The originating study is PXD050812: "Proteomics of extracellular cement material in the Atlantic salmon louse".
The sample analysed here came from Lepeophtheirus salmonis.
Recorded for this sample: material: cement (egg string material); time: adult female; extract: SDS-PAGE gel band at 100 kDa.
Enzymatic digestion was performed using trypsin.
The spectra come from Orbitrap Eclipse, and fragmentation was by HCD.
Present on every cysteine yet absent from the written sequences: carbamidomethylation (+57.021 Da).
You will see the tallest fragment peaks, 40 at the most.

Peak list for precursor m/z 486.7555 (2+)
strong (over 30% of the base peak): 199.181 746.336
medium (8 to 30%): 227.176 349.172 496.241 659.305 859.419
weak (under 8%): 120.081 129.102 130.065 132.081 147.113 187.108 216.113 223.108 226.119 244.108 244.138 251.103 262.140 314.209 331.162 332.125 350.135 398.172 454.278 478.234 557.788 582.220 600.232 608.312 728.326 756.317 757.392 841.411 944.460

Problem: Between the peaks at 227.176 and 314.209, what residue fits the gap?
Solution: The residue matching the gap of 87.033 is serine (S), residue mass 87.032.

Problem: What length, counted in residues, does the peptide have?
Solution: 8 residues.

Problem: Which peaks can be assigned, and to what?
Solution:
y1 +K: 147.113
y2 +D: 262.140
y3 +S: 349.172
y4 +F: 496.241
y5 +Y: 659.305
y6 +S: 746.336
y7 +I: 859.419
b2 +II: 227.176
b3 +S: 314.209
y1-H2O: 129.102
y3-H2O: 331.162
y6-H2O: 728.326
y7-H2O: 841.411
a2: 199.181
SY-CO internal: 223.108
SY internal: 251.103
FSD-H2O internal: 332.125
FSD internal: 350.135
SYF internal: 398.172
imm F: 120.081

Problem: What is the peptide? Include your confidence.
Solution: IISYFSDK [high]

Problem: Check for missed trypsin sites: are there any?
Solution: No, none.